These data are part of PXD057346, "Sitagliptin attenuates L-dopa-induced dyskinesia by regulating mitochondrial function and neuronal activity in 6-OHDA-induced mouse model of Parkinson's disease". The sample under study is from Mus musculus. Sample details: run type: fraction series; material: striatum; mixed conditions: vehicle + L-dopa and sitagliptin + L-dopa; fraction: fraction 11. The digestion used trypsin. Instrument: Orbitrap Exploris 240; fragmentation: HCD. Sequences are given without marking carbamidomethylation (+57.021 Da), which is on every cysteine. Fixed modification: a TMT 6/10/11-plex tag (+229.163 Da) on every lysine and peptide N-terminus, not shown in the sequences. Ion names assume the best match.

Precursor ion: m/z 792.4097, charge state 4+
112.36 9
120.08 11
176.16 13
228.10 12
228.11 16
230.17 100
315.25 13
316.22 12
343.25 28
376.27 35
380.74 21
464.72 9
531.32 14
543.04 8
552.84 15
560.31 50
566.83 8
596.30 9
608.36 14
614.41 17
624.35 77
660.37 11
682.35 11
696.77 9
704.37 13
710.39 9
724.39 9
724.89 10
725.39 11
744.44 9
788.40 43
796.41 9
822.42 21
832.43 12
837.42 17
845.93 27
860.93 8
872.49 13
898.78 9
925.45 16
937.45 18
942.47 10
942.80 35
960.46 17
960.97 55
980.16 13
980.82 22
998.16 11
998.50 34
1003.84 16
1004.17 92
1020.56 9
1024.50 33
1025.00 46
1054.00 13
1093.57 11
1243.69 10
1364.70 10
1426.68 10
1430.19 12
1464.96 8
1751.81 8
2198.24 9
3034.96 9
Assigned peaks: 376.27 y1+ +K; 316.22 y3++ +VR; 380.74 y4++ +E; 1020.56 y6+ +ME; 560.31 y7++ +V; 682.35 y9++ +ED; 960.46 y14++; 343.25 b1+ +L; 704.37 b4+ +MTE; 531.32 b5++ +K; 566.83 b6++ +A; 624.35 b7++ +D; 724.39 b9++ +AE; 845.93 b11++ +EN; 1024.50 b14++ +LED; 614.41 y3-NH3+; 872.49 y5-NH3+; 837.42 b11-NH3++; 315.25 a1+; 230.17 tag ion; 724.89 b9++ iso1; 725.39 b9++ iso2; 1025.00 b14++ iso1
Best candidate: LMTEKADAEENLEDVMEEVRK
Confidence in the match: very high
PTMs: only the fixed ones
Theoretical neutral mass: 3165.6506 Da
Share of listed intensity explained: 47%
Bonds covered: 13 of 20
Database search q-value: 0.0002
Taxon: Mus musculus
Residues the ladder does not order: M2-E4, A8-E9, E10-N11, E13-D14, M16-E17, V19-R20